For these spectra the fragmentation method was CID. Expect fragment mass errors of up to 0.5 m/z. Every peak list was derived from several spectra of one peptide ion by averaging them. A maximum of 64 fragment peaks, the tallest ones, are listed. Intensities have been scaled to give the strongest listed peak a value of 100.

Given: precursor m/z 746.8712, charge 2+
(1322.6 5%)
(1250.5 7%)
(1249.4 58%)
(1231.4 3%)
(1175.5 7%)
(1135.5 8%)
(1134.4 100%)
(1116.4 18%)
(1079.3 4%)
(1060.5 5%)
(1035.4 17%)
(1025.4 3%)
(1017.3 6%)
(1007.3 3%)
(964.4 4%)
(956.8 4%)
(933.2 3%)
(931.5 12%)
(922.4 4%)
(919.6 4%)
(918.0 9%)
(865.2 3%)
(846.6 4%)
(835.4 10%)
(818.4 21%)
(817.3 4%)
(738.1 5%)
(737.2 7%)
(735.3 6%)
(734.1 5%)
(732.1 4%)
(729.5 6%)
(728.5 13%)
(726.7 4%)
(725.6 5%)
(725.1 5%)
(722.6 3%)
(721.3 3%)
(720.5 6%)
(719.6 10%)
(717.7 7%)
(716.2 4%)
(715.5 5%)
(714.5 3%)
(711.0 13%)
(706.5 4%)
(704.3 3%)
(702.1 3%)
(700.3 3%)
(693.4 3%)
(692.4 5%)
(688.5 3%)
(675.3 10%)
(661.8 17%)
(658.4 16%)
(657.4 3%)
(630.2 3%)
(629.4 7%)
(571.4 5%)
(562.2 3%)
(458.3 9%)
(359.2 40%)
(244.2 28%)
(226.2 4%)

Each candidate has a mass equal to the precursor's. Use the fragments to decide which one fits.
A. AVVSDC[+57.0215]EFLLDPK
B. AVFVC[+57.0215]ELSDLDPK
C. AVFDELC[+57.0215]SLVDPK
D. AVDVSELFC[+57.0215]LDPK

Final answer: C, AVFDELC[+57.0215]SLVDPK.

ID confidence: high, 99%
Annotated peaks:
mz,ion
1134.4,b10
1249.4,b11
359.2,y3
244.2,y2
818.4,y7
1116.4,b10-H2O
661.8,y11²⁺
1035.4,b9
658.4,y6
931.5,y8
675.3,b6
835.4,b7
458.3,y4
1135.5,b10 M+1
1175.5,y10
1250.5,b11 M+1
1322.6,y11
1060.5,y9
571.4,y5
226.2,y2-H2O
922.4,b8
817.3,b7-H2O
657.4,b6-H2O
562.2,b5